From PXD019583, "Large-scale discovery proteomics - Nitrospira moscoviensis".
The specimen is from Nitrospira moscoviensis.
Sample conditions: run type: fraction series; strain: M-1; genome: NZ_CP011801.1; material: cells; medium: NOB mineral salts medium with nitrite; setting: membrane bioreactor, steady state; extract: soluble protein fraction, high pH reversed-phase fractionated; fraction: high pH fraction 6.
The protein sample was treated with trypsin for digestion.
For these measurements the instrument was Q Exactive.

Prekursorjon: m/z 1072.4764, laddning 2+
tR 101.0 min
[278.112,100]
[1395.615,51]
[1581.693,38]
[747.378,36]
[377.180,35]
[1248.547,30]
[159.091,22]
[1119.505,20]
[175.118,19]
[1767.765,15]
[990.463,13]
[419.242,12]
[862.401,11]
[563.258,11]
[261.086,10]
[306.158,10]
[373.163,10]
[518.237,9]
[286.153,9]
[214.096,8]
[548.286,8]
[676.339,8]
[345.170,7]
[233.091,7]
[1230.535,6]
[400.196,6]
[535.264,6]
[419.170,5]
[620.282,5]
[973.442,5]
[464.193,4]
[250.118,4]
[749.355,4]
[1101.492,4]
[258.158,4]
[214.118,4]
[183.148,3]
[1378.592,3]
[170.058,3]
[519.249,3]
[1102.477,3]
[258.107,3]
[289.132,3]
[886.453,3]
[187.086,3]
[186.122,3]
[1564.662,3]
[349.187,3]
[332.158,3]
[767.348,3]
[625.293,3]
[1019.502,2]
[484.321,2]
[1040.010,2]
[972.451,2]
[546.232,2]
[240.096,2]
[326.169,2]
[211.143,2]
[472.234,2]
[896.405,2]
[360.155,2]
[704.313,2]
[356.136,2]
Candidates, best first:
  YNVWWFEEQDAQELMR (prob. 0.99)
Precursor error: -4.0 ppm | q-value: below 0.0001 | From protein: Lipoprotein (NITMOv2_1951, A0A0K2GBP1) | Position in protein: 160-175 | Neutral mass: 2142.938 Da | Order not shown by the fragments: Y1-N2
Interpreted peaks:
y1 175.118
y2 306.158
y3 419.242
y4 548.286
y5 676.339
y6 747.378
y7 862.401
y8 990.463
y9 1119.505
y10 1248.547
y11 1395.615
y12 1581.693
y13 1767.765
b2 278.112
b3 377.180
b4 563.258
b6 896.405
y2-NH3 289.132
y8-H2O 972.451
y8-NH3 973.442
y9-H2O 1101.492
y9-NH3 1102.477
y10-H2O 1230.535
y11-NH3 1378.592
y12-NH3 1564.662
b2-NH3 261.086
b3-NH3 360.155
b4-NH3 546.232
a2 250.118
a3 349.187
a4 535.264
internal-NV-CO 186.122
internal-NV 214.118
internal-EQ-H2O 240.096
internal-EQ 258.107
internal-VW-CO 258.158
internal-VW 286.153
internal-WW-CO 345.170
internal-WW 373.163
internal-NVW 400.196
internal-VWW 472.234
immonium W 159.091